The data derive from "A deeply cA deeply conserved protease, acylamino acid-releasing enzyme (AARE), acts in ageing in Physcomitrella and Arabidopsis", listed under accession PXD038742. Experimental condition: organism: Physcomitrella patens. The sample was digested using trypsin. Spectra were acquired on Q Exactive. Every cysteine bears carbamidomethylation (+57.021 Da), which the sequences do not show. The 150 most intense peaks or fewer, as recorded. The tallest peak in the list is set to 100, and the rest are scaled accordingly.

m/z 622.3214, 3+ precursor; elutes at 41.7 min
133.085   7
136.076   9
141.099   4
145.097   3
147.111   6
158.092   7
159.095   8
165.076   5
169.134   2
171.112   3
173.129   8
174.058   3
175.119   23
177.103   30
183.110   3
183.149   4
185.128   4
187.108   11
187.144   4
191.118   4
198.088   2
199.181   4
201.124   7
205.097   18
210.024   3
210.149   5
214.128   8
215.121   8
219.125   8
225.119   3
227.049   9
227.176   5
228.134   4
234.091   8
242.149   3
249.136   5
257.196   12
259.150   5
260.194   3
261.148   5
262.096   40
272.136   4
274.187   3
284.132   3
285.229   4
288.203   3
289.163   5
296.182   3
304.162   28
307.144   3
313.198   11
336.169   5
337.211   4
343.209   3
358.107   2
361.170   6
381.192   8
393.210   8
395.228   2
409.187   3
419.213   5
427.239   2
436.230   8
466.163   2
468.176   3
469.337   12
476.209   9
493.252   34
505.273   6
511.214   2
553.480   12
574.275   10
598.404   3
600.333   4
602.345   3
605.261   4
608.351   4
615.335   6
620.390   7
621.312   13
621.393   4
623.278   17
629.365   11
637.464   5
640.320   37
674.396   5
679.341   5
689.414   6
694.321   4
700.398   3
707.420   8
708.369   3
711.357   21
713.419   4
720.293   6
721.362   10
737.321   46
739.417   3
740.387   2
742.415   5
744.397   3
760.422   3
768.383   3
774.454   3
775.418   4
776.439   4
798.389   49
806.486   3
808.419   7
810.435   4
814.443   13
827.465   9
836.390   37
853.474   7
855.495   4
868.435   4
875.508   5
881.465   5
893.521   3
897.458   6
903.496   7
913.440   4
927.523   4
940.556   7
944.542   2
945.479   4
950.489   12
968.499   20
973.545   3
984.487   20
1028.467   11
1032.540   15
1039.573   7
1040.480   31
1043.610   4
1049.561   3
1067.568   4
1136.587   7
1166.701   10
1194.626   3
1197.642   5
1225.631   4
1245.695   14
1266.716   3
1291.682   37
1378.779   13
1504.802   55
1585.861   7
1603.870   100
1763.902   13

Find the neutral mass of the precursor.
The calculation (m/z − 1.00728) × 3 returns 1863.942 Da.

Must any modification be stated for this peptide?
No reportable modification.

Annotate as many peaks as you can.
y1 +R 175.119; y3 +GG 289.163; y4 +F 436.230; y5 +G 493.252; y6 +F 640.320; y7 +A 711.357; y8 +S 798.389; y9 +V 897.458; y10 +S 984.487; y12 +PI 1194.626; y13 +P 1291.682; y15 +GR 1504.802; y16 +V 1603.870; y17 +C 1763.902; b5 574.275; b6^2+ +P 336.169; b7 +P 768.383; b8 +I 881.465; b9 +S 968.499; b10 +V 1067.568; b12 +SA 1225.631; y1-NH3 158.092; y2-H2O 214.128; y3-NH3 272.136; y15-NH3^2+ 744.397; y16-H2O 1585.861; b9-H2O 950.489; b10-H2O 1049.561; b11-H2O 1136.587; a2 234.091; a7 740.387; a8 853.474; a10 1039.573; a12 1197.642; internal IS-CO 173.129; internal FG-CO 177.103; internal SV 187.108; internal IS 201.124; internal FG 205.097; internal VGR 313.198; internal PPIS 395.228; internal FGFG 409.187

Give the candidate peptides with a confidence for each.
TCVGRPPISVSAFGFGGR
Probability: 99%
Probably co-isolated: KETQLINIINAPLQGSK (3+), giving y1 147.111; b5 600.333; y6 629.365; y7 700.398; b6 713.419; y8 814.443; b7 827.465; y9 927.523